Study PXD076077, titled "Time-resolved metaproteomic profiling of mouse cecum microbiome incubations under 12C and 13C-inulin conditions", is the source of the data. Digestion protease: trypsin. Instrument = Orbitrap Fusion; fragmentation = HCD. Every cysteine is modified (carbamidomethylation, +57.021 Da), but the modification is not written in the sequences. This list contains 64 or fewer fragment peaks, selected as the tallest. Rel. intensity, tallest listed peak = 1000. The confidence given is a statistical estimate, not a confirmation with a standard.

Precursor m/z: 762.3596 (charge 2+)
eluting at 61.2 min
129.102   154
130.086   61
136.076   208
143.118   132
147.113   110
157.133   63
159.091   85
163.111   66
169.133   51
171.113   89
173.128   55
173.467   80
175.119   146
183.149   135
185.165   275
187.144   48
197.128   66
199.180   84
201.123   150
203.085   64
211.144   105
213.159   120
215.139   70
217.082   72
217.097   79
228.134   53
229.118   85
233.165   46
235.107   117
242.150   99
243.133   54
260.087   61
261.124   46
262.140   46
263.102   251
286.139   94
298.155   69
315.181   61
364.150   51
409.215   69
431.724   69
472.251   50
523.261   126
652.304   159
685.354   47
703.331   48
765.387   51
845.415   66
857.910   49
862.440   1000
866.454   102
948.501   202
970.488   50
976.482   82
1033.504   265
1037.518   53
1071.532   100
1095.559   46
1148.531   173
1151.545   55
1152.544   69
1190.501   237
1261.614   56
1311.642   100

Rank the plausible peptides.
FDLDGNPIENSFR
Confidence in the match: firm
Lower-ranked matches: none close

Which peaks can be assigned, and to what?
175.119 y1, 235.107 a2, 263.102 b2, 286.139 int LDG, 409.215 y3, 431.724 y7++, 523.261 y4, 652.304 y5, 765.387 y6, 845.415 y7-NH3, 862.440 y7, 976.482 y8, 1033.504 y9, 1148.531 y10, 1261.614 y11

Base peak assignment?
You are looking at y7 at m/z 862.440, which corresponds to the last 7 residues (PIENSFR), charge 1+.

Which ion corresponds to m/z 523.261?
m/z 523.261 = y4; the last 4 residues (NSFR), charge 1+.

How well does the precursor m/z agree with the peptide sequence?
Theoretical m/z 762.3599; mass error -0.4 ppm.

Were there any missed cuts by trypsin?
No site was missed.